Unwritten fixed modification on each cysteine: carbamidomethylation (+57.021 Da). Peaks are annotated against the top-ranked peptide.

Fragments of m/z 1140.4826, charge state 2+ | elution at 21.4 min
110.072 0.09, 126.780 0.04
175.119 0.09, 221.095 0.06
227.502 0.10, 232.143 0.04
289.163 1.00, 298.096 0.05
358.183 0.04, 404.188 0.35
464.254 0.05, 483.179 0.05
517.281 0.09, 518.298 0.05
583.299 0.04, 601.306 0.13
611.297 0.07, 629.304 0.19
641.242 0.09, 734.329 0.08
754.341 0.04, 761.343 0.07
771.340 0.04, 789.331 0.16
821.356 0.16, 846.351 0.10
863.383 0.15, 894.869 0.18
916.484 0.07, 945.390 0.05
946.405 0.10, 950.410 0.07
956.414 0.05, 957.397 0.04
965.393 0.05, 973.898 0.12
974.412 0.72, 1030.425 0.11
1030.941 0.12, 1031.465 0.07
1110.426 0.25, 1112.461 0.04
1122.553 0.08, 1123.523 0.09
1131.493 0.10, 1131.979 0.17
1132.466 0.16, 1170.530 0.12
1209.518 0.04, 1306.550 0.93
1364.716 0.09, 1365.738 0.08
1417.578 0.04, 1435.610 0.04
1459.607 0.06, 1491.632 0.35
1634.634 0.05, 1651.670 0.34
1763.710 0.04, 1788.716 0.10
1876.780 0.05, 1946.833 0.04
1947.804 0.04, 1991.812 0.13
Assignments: 175.119 [y1] | 232.143 [y2] | 289.163 [y3] | 404.188 [y4] | 517.281 [y5] | 734.329 [y7] | 821.356 [y8] | 950.410 [y9] | 1110.426 [y10] | 1209.518 [y11] | 1306.550 [y12] | 1491.632 [y14] | 1651.670 [y15] | 1788.716 [y16] | 894.869 [y16^2+] | 945.390 [y17^2+] | 973.898 [y18^2+] | 1030.425 [y19^2+] | 221.095 [b2] | 629.304 [b6] | 789.331 [b7] | 846.351 [b8] | 974.412 [b9] | 1170.530 [b11] | 1459.607 [b13] | 1763.710 [b16] | 1876.780 [b17] | 1991.812 [b18] | 1417.578 [y13-NH3] | 1634.634 [y15-NH3] | 965.393 [y18-NH3^2+] | 611.297 [b6-H2O] | 956.414 [b9-H2O] | 957.397 [b9-NH3] | 601.306 [a6] | 761.343 [a7] | 1131.493 [prec-H2O^2+] | 1131.979 [prec-NH3^2+] | 298.096 [int. HC] | 483.179 [int. HCGQ] | 110.072 [immonium H]
Sequence: GYIGTHCGQPVCESGCLN(+0.98)GGR (99%)
Chemical formula: C91H142N30O33S3
Theoretical neutral mass: 2278.9518 Da
Bond coverage: 18 of 20
Measured neutral mass: 2278.951 Da
Order not fixed by the main ion series: G1-Y2, G15-C16

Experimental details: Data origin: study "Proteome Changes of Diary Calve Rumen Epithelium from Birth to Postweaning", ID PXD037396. The sample material stems from Bos taurus. Sample conditions: strain: Holstein; material: rumen epithelium. The digesting enzyme was trypsin. Run on Q Exactive HF, fragmented with HCD.